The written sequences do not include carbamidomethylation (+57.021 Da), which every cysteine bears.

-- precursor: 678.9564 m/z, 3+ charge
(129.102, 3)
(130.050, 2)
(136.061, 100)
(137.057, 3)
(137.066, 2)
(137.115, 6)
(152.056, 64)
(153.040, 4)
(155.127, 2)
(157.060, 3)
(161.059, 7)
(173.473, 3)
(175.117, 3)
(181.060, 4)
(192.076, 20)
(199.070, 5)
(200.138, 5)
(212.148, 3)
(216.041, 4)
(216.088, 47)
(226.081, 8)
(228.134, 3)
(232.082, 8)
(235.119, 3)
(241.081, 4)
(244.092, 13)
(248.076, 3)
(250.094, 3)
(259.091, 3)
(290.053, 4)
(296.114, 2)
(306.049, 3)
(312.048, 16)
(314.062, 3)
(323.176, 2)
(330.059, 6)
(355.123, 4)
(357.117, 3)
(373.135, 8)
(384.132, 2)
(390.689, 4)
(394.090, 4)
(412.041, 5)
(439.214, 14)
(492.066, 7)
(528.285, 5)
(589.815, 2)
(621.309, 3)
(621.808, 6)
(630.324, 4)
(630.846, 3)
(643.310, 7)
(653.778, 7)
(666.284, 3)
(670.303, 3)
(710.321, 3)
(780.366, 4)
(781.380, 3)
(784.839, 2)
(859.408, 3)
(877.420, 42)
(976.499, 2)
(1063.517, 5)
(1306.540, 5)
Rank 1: NEEENIY[Phospho]SVPHDSTQGK[Label:13C(6)15N(2)]
Assignment confidence: fairly confident, 90%
Alternatives: NEEENIYS[Phospho]VPHDSTQGK[Label:13C(6)15N(2)], doubtful, 5%
Modifications: phosphorylation on Y7 and a heavy SILAC label on K17
Calculated mass: 2033.8459 Da
Explained intensity: 29%
Cleavages seen: 12 of 16
Source protein: Rho GTPase-activating protein 35 (ARHGAP35, Q9NRY4)
Taxon: Homo sapiens
Observed mass: 2033.847 Da
Residues the ladder does not order: N1-E2, E4-N5, S13-Q15
Annotated peaks for the first candidate: 137.115: y1-H2O; 155.127: y1; 212.148: y2; 216.041: imm(Y(ph)); 226.081: b2-H2O; 244.092: b2; 323.176: y3-NH3; 355.123: b3-H2O; 373.135: b3; 390.689: y7^2; 439.214: y8^2; 528.285: y5; 643.310: y6; 653.778: y11^2; 666.284: int PHDSTQ; 710.321: y12^2; 780.366: y7; 781.380: y7+i; 859.408: y8-H2O; 877.420: y8; 976.499: y9; 1063.517: y10; 1306.540: y11

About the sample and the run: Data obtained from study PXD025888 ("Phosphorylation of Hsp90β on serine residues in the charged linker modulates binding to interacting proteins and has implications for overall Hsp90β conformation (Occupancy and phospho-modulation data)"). Derived from Homo sapiens. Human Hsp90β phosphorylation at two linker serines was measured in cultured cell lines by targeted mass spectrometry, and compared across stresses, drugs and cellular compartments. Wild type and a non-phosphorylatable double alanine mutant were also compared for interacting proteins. Data were collected on Orbitrap Fusion.